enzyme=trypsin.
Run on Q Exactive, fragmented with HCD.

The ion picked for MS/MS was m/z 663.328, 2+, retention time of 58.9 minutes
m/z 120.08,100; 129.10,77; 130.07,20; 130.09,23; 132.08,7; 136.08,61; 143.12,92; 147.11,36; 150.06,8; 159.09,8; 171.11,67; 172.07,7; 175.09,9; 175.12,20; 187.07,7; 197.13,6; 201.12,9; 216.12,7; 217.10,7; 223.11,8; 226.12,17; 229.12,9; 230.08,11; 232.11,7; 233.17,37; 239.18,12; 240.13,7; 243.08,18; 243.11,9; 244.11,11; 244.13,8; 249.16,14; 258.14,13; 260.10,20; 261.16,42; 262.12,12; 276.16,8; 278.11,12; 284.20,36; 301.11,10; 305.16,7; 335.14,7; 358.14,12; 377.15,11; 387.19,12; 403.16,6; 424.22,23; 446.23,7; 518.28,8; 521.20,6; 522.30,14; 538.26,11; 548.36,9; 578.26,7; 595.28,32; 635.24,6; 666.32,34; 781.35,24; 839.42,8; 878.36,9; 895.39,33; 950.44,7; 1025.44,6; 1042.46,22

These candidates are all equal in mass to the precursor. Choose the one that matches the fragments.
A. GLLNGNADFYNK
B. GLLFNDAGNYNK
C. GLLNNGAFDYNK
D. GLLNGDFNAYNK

Choice B (GLLFNDAGNYNK).

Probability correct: 99%
Annotated peaks:
  147.11 y1
  261.16 y2
  424.22 y3
  538.26 y4
  595.28 y5
  666.32 y6
  781.35 y7
  895.39 y8
  1042.46 y9
  171.11 b2
  284.20 b3
  129.10 y1-H2O
  130.09 y1-NH3
  244.13 y2-NH3
  578.26 y5-NH3
  878.36 y8-NH3
  1025.44 y9-NH3
  143.12 a2
  172.07 int. GN
  187.07 int. DA
  230.08 int. ND
  262.12 int. FN
  278.11 int. NY
  301.11 int. NDA
  335.14 int. GNY
  358.14 int. NDAG
  377.15 int. FND
  120.08 F immonium
  136.08 Y immonium